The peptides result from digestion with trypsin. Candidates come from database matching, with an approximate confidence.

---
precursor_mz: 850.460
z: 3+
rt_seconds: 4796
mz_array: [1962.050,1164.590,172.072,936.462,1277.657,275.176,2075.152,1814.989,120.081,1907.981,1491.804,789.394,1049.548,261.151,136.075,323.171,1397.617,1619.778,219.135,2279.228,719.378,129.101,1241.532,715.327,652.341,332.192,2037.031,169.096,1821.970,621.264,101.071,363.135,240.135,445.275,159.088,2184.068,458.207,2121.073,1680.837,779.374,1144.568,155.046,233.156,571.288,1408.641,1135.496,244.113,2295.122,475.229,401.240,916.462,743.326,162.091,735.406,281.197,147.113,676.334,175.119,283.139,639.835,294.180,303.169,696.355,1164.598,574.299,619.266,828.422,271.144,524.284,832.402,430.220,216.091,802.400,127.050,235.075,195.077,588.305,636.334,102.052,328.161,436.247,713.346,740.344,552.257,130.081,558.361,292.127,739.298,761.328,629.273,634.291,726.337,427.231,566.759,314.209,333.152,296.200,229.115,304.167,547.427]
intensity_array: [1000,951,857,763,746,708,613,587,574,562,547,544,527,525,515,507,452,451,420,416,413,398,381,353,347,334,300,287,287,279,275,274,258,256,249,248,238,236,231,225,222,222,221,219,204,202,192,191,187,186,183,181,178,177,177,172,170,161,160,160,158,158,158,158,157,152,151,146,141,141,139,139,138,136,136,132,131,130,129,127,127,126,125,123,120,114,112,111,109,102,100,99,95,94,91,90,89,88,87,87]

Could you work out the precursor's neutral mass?
Using (m/z − 1.00728) × 3, the mass is 2548.358 Da.

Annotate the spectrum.
101.071: imm. Q, 120.081: imm. F, 129.101: y1-18, 147.113: y1, 155.046: b2-17, 172.072: b2, 261.151: y2, 271.144: b3, 304.167: int VGF, 328.161: b4, 332.192: y3, 445.275: y4, 458.207: b5-17, 475.229: b5, 558.361: y5, 571.288: b6-17, 588.305: b6, 1814.989: y16, 1962.050: y17, 2075.152: y18, 2279.228: y20

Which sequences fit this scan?
1. GNVGFIFTNESLQEIKDVIIANK | secure